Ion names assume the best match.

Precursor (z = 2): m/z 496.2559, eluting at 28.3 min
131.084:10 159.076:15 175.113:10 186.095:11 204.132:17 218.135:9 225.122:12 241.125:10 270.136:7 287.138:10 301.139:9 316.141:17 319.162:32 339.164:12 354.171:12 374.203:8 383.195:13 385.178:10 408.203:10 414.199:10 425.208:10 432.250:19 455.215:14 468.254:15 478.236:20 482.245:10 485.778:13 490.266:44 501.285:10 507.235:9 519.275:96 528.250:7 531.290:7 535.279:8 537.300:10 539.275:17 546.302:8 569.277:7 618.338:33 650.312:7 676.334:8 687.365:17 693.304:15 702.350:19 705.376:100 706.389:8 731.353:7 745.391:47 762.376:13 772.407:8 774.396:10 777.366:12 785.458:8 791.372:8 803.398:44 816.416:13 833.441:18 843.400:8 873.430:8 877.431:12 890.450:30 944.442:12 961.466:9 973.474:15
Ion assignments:
m/z 204.132: y2 +GK
m/z 319.162: y3 +D
m/z 432.250: y4 +L
m/z 519.275: y5 +S
m/z 618.338: y6 +V
m/z 705.376: y7 +S
m/z 833.441: y8 +Q
m/z 890.450: y9 +G
m/z 159.076: b2 +TG
m/z 287.138: b3 +Q
m/z 687.365: y7-H2O
m/z 816.416: y8-NH3
m/z 873.430: y9-NH3
Best hit: TGQSVSLDGK, probability 0.99
Mods: none | Elemental formula: C40H70N12O17 | Explained intensity: 39%

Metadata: The sample: organism: marine sediment microbial community; material: marine sediment proteome. Protease used: trypsin. The spectra were recorded on TripleTOF 5600.